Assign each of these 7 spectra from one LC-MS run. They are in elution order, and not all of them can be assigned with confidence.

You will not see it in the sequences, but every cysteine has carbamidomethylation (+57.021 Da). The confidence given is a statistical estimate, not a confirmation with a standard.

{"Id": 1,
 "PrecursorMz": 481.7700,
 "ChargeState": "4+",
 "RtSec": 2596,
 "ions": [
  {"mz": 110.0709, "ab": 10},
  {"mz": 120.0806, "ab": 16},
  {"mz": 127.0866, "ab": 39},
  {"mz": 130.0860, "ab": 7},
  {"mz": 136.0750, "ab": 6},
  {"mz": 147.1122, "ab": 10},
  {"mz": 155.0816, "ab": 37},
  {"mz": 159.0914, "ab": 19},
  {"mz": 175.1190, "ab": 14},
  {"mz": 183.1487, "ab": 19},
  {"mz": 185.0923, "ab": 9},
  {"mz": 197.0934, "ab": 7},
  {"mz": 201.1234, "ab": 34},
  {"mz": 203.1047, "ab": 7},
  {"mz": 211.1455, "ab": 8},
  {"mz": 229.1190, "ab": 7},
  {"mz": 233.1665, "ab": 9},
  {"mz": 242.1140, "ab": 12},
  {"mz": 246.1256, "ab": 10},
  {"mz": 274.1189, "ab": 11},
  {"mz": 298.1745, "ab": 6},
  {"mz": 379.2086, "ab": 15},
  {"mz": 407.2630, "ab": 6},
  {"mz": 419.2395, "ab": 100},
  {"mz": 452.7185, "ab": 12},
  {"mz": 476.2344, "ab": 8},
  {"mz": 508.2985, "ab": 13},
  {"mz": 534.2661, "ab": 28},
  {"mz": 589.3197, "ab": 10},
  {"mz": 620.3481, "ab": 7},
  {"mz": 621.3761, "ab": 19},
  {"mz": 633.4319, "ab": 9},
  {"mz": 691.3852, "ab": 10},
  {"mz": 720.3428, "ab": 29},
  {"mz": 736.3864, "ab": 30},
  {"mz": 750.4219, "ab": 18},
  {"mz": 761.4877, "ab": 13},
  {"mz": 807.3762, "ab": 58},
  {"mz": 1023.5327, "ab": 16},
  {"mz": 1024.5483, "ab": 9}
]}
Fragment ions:
| m/z | ion |
|---|---|
| 508.2985 | y4 |
| 621.3761 | y5 +L |
| 750.4219 | y6 +E |
| 1023.5327 | y8 +SW |
| 379.2086 | b3 +LQH |
| 620.3481 | b5 +LQ |
| 691.3852 | b6 +A |
| 110.0709 | Imm-H |
| 159.0914 | Imm-W |
Likeliest peptide: LQHLQAPLSWELVRPH [fairly high]

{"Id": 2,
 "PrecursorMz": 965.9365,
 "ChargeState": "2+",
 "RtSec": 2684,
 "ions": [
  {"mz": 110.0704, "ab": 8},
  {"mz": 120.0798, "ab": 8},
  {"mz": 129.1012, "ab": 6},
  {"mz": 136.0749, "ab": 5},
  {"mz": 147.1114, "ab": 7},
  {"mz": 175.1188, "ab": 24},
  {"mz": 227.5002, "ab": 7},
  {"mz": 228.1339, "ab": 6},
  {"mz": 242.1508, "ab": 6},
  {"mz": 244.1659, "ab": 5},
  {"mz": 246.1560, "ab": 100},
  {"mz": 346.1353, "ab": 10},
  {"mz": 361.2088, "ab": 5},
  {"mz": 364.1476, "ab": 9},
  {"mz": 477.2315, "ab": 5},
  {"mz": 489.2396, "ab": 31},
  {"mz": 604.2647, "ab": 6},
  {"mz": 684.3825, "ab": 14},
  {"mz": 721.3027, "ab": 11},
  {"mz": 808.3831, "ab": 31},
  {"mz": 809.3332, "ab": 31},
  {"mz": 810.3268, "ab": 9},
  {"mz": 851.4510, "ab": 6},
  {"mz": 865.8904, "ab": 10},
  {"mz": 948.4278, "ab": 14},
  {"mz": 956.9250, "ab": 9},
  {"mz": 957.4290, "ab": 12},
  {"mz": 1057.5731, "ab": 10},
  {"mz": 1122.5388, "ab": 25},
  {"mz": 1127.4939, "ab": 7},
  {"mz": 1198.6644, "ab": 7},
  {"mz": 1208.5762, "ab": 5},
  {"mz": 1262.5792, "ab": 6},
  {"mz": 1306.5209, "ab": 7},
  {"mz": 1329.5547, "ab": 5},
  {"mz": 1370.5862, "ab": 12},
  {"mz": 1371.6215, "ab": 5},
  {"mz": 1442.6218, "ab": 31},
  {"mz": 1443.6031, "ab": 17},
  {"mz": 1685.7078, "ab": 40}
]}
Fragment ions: nothing assigned
Likeliest peptide: no confident match

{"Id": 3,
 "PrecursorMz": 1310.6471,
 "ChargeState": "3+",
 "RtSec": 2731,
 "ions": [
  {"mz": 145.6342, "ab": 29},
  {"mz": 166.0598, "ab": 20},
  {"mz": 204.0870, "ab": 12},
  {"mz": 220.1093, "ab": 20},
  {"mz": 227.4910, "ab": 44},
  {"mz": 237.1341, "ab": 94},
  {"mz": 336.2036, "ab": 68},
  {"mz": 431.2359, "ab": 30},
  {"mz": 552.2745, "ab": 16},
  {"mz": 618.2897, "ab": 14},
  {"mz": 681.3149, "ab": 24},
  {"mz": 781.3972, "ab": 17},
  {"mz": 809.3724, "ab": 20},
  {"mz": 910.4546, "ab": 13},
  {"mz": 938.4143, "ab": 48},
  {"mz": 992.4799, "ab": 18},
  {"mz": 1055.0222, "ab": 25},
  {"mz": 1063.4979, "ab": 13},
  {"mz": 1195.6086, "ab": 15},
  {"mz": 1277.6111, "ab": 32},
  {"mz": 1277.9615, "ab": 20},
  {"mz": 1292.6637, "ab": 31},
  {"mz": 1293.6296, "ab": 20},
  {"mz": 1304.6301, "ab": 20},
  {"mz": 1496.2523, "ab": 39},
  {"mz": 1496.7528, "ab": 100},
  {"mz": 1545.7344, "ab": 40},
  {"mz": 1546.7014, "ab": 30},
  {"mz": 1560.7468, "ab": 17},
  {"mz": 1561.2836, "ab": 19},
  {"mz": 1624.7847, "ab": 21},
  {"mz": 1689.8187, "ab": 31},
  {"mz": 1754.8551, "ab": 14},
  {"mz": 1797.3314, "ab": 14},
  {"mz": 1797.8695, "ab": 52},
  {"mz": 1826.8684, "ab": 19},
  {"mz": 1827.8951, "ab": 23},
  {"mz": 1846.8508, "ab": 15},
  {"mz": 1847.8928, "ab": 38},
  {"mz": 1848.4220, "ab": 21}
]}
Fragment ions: nothing assigned
Likeliest peptide: unidentified

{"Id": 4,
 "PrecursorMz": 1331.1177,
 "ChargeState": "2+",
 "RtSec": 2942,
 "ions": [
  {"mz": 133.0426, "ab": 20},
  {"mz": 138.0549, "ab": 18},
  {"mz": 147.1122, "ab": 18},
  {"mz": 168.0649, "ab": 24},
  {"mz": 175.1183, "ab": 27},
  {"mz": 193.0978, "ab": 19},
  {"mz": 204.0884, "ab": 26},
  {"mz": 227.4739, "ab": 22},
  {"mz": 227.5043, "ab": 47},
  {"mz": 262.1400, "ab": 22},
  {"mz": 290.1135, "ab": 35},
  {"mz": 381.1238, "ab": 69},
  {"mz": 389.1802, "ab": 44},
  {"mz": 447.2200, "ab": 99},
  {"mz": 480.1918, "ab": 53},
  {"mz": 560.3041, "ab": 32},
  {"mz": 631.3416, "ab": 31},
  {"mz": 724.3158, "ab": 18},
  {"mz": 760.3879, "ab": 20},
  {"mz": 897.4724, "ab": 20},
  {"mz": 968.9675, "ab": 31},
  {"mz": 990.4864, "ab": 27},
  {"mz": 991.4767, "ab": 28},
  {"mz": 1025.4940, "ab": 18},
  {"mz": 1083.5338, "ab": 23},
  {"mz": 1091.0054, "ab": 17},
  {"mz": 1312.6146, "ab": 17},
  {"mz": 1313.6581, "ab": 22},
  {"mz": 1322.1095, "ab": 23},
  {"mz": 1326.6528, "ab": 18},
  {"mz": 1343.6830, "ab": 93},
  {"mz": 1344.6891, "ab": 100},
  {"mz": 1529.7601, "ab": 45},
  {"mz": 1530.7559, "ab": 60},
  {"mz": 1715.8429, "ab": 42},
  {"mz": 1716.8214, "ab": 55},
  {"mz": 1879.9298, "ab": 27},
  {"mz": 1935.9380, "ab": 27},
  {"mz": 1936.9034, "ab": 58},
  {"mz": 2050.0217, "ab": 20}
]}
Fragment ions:
| m/z | ion |
|---|---|
| 147.1122 | y1 +K |
| 262.1400 | y2 +D |
| 447.2200 | y4 +GQ |
| 560.3041 | y5 +I |
| 631.3416 | y6 +A |
| 760.3879 | y7 +E |
| 1343.6830 | y12 |
| 1529.7601 | y14 +GE |
| 1715.8429 | y15 +W |
| 381.1238 | b3 +GYC |
| 480.1918 | b4 +V |
| 724.3158 | b6 +ML |
| 1326.6528 | y12-NH3 |
| 193.0978 | a2 |
| 133.0426 | Imm-C(cam) |
| 1344.6891 | y12 M+1 |
| 1530.7559 | y14 M+1 |
Likeliest peptide: GYCVMLGYWGEPQKTEEAIGQDK picked at isotope +2 [low]; or GYCVMLGYWGEPQ(deam)KTEEAIGQDK picked at isotope +1 [low]
The extra dalton could be deamidation or an isotope peak.

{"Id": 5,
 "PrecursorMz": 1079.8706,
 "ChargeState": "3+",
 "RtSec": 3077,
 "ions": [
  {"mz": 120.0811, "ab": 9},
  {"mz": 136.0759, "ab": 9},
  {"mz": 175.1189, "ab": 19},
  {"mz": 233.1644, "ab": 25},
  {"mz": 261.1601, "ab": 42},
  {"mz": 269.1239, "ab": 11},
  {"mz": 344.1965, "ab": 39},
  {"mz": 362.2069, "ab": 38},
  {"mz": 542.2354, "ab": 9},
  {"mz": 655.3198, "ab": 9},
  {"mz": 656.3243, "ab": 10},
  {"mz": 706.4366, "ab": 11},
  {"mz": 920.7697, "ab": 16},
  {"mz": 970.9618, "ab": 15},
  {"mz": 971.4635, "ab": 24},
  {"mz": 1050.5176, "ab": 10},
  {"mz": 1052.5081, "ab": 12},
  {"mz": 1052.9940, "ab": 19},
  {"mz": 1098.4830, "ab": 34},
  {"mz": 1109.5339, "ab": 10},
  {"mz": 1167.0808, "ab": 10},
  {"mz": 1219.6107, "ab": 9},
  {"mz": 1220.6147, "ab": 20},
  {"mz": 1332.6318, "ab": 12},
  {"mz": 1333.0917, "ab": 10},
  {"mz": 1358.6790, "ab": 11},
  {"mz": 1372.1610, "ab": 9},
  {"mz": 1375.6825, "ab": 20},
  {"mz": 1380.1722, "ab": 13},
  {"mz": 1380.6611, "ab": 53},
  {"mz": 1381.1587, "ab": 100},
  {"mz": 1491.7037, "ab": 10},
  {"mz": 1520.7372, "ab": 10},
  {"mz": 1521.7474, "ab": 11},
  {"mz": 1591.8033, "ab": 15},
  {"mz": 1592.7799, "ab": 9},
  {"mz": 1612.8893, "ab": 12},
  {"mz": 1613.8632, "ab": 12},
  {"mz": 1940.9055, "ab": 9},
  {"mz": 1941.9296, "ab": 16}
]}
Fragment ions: nothing assigned
Likeliest peptide: unknown

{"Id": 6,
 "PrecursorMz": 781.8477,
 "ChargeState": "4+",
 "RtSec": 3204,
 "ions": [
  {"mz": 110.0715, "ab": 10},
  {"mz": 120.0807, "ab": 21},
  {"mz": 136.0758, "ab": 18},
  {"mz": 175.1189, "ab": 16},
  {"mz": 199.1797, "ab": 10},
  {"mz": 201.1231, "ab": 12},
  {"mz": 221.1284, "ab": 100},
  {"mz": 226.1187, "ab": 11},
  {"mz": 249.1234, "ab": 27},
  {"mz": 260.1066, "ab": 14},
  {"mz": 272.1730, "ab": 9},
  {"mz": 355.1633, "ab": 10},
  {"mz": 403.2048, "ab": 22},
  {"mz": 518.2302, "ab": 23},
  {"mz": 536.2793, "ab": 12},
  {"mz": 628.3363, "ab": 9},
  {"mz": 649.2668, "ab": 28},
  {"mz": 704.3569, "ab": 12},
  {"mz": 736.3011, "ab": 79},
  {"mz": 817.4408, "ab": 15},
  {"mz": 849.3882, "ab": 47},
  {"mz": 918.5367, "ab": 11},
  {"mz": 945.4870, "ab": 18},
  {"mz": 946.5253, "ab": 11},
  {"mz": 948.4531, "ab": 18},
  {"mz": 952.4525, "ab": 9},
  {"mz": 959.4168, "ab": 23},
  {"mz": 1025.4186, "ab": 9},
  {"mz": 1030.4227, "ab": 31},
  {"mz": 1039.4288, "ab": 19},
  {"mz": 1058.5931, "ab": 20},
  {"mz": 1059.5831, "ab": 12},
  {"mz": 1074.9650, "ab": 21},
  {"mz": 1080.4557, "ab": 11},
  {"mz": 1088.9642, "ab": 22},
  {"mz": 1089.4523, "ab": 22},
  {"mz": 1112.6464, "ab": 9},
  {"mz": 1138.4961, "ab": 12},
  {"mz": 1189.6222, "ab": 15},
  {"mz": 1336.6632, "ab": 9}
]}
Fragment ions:
| m/z | ion |
|---|---|
| 175.1189 | y1 +R |
| 403.2048 | y3 +NN |
| 518.2302 | y4 +D |
| 649.2668 | y5 +M |
| 736.3011 | y6 +S |
| 849.3882 | y7 +L |
| 948.4531 | y8 +V |
| 959.4168 | y25^3 |
| 249.1234 | b2 +TF |
| 1039.4288 | b18^2 |
| 1088.9642 | b19^2 +V |
| 1138.4961 | b20^2 +V |
| 1030.4227 | b18-H2O^2 |
| 1080.4557 | b19-NH3^2 |
| 221.1284 | a2 |
| 201.1231 | int. IS |
| 260.1066 | int. QM |
| 110.0715 | Imm-H |
| 120.0807 | Imm-F |
| 136.0758 | Imm-Y |
Likeliest peptide: TFYDAELAQMQTHISDTSVVLSMDNNR with a potassium ion in place of a proton (+37.956 Da); the site is not settled [low]

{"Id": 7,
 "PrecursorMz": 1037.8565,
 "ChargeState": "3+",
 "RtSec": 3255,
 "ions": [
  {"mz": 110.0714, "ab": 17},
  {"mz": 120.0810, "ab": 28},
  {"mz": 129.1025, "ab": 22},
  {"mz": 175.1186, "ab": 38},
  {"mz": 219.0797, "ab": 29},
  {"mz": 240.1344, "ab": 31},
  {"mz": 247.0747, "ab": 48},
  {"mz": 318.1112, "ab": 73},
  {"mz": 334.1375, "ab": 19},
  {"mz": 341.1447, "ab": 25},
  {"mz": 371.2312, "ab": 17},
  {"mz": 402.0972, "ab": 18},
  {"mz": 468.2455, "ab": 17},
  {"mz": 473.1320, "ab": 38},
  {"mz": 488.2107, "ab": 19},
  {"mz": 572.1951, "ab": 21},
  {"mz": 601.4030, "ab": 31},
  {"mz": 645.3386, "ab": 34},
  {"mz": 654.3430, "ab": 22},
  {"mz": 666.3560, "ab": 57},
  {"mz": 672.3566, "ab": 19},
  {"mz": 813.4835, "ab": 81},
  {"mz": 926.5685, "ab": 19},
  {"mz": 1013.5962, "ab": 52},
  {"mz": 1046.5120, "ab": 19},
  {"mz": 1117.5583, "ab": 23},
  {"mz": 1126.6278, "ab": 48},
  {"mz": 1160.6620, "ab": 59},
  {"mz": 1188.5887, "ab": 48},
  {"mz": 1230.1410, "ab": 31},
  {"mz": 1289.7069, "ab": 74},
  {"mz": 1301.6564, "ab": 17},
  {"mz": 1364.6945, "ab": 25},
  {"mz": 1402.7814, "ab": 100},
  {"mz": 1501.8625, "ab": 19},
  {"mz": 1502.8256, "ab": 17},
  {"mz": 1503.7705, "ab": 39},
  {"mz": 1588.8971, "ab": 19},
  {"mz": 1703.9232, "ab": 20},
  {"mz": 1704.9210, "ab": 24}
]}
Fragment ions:
| m/z | ion |
|---|---|
| 175.1186 | y1 +R |
| 645.3386 | y5 |
| 1126.6278 | y10 |
| 1230.1410 | y22^2 |
| 488.2107 | b5-H2O |
| 110.0714 | Imm-H |
| 120.0810 | Imm-F |
Likeliest peptide: TAFDAFPDQVAIQLN(deam)DTHPSLAIPELMR [very low]; or TAFDAFPDQVAIQLNDTHPSLAIPELMR picked at isotope +1 [very low]; or TAFDAFPDQVAIQ(deam)LNDTHPSLAIPELMR [very low]; or TAFDAFPDQ(deam)VAIQLNDTHPSLAIPELMR [very low]

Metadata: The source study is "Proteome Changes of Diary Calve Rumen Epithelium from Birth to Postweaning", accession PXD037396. Organism of origin: Bos taurus. Sample details: strain: Holstein; material: rumen epithelium. The sample was digested using trypsin. Spectra were acquired by HCD fragmentation; the instrument was Q Exactive HF.